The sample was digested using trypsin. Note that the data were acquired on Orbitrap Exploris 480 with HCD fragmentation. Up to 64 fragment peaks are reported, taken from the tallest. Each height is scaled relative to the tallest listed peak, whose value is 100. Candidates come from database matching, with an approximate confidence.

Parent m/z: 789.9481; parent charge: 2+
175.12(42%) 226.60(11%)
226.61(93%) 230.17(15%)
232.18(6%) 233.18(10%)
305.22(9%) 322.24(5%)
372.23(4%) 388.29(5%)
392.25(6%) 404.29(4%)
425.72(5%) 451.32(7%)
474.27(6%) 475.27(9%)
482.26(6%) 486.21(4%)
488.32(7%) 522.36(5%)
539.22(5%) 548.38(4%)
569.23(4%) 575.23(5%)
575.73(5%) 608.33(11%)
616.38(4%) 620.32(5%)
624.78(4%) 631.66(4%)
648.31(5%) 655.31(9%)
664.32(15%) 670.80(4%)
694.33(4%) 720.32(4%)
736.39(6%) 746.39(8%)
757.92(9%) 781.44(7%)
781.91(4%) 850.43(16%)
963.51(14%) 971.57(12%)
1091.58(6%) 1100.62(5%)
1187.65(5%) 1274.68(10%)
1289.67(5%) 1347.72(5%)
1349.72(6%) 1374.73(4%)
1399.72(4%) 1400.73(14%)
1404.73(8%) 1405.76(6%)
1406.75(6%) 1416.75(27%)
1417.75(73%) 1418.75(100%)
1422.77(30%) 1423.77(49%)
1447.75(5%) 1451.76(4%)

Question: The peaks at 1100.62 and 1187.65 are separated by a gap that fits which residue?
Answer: Gap 87.03: serine (S), residue mass 87.03.

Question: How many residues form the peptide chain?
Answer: The peptide has 11 residues.

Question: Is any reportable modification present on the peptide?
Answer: Yes - a TMTpro tag on the N-terminus.

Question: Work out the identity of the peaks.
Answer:
- y1, 175.12
- y4, 488.32
- y5, 616.38
- y8, 971.57
- y9, 1100.62
- y10, 1187.65
- b1, 392.25
- b3, 608.33
- b4, 736.39
- b5, 850.43
- b6, 963.51
- b7, 1091.58
- y3-NH3, 372.23
- parent-NH3(2+), 781.44
- cleaved tag, 305.22

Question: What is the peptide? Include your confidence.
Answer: (+304.21)-SSEQNLQVTLR - firm

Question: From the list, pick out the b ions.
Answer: b1, b3, b4, b5, b6 and b7.

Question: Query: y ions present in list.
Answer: y1, y4, y5, y8, y9 and y10.

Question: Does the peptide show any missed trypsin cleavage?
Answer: Zero.